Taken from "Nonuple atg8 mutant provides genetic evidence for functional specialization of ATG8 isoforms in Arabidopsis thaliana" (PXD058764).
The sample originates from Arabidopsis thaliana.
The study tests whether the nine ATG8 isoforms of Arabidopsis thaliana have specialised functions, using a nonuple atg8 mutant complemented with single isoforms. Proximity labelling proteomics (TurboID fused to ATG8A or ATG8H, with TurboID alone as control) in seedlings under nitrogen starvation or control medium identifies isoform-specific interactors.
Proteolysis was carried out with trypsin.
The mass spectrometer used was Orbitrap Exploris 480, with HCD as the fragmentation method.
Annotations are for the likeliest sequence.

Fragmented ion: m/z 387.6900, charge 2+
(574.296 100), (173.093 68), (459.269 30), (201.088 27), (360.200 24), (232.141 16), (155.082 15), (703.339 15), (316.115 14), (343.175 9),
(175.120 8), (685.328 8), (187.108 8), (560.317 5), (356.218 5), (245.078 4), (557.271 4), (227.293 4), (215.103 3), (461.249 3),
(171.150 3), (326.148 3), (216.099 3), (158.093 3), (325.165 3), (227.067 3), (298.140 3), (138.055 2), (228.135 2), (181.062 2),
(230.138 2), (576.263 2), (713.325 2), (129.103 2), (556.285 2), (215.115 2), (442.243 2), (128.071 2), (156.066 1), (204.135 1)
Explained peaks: 175.120 y1 | 232.141 y2 | 360.200 y3 | 459.269 y4 | 230.138 y4++ | 574.296 y5 | 703.339 y6 | 201.088 b2 | 316.115 b3 | 158.093 y1-NH3 | 215.115 y2-NH3 | 343.175 y3-NH3 | 442.243 y4-NH3 | 556.285 y5-H2O | 557.271 y5-NH3 | 685.328 y6-H2O | 173.093 a2 | 187.108 internal-DV-CO | 215.103 internal-DV | 227.067 internal-ED-H2O | 228.135 internal-VQ | 245.078 internal-ED
Candidate peptides:
#1 AEDVQGR [firm, 99%]
Modified residues: none
Monoisotopic mass: 773.3668 Da
Bonds covered: 6 of 6
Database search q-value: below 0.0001
Stretches of unproven order: none